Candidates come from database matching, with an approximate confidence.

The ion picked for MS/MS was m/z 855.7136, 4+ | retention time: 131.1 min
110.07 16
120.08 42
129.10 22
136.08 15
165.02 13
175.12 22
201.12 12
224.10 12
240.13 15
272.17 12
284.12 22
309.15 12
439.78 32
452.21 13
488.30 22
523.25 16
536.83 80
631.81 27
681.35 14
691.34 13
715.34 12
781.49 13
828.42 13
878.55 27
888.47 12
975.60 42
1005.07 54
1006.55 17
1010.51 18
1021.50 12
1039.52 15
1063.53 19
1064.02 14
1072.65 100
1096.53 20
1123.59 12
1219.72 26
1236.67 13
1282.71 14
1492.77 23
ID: SLSALHSAGGSAGPSVLPGEPAASVFPPPPVPLLSR
Est. probability: 90%
Chemical formula: C155H247N41O46 | Matched intensity: 67% | Cleavages seen: 10 of 35 | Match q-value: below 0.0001 | From protein: Neuronal pentraxin receptor (Nptxr, Q99J85) | Organism: Mus musculus | Observed mass: 3418.825 Da
What each peak is:
110.07: immonium H
120.08: immonium F
175.12: y1
201.12: b2
240.13: internal PAA
284.12: internal PGE
439.78: y8^2+
452.21: internal PGEPA
488.30: y9^2+
523.25: internal PGEPAA
536.83: y10^2+
631.81: b15-18^2+
681.35: b16-18^2+
781.49: y7
878.55: y8
975.60: y9
1021.50: b12-18
1039.52: b12
1072.65: y10
1096.53: b13
1219.72: y11
1492.77: b17

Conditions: The sample material stems from Mus musculus. Label-free quantitative proteomics of integral membrane fractions from brain and other organs of adult wild-type mice, used to compare the abundance of calcium transport systems (PMCA, NCX, SERCA) across tissues. There is one run per tissue. Experimental condition: genotype: wild type; material: forebrain; extract: integral membrane fraction (carbonate-extracted); time: adult. Cleaved with trypsin.